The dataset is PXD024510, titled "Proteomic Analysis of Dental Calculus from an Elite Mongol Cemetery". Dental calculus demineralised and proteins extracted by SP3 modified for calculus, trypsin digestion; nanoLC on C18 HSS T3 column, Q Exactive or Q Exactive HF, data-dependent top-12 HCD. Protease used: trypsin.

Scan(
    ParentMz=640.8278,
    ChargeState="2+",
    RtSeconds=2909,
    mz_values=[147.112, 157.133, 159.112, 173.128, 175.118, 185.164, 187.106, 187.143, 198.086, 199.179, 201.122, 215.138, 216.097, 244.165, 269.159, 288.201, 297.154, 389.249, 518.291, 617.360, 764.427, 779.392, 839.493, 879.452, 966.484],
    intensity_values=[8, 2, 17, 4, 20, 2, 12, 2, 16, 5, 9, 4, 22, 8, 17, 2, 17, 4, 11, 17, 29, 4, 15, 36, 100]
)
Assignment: GASVSDFVELTR, very high, 99%
Modified residues: none; Calculated monoisotopic mass: 1279.6408 Da; Precursor error: +0.2 ppm; Bonds covered: 8 of 11; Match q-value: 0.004; Neutral mass: 1279.641 Da; Residues the ladder does not order: G1-S3, L10-T11
Ion assignments: 175.118 y1, 389.249 y3, 518.291 y4, 617.360 y5, 764.427 y6, 879.452 y7, 966.484 y8, 216.097 b3, 198.086 b3-H2O, 297.154 b4-H2O, 159.112 internal SV-CO, 187.106 internal SV, 187.143 internal LT-CO, 215.138 internal LT